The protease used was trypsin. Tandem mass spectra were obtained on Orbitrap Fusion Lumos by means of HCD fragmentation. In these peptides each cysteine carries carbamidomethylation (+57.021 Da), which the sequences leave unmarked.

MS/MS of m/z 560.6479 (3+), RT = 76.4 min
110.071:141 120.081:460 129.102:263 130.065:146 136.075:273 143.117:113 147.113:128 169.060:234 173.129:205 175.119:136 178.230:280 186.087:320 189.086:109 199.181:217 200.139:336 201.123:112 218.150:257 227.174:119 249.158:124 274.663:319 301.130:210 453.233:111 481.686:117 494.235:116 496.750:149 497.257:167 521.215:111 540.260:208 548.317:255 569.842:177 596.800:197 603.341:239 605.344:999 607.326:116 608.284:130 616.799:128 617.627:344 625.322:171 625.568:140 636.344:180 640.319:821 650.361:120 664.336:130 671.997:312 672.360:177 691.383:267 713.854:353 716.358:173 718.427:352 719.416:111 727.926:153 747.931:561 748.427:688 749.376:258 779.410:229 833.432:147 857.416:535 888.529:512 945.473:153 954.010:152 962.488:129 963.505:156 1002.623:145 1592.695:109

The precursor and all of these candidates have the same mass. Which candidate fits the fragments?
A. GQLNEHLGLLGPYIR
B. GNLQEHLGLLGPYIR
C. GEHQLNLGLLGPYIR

Choice A (GQLNEHLGLLGPYIR).

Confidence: secure, 99%
Peak annotations: 110.071: immonium H | 136.075: immonium Y | 169.060: b2-17 | 175.119: y1 | 186.087: b2 | 274.663: y4^2 | 494.235: int(LNEH) | 548.317: y4 | 569.842: y10^2 | 605.344: y5 | 691.383: y12^2 | 718.427: y6 | 747.931: y13^2 | 748.427: y13^2 iso1 | 888.529: y8 | 945.473: b9-17 | 962.488: b9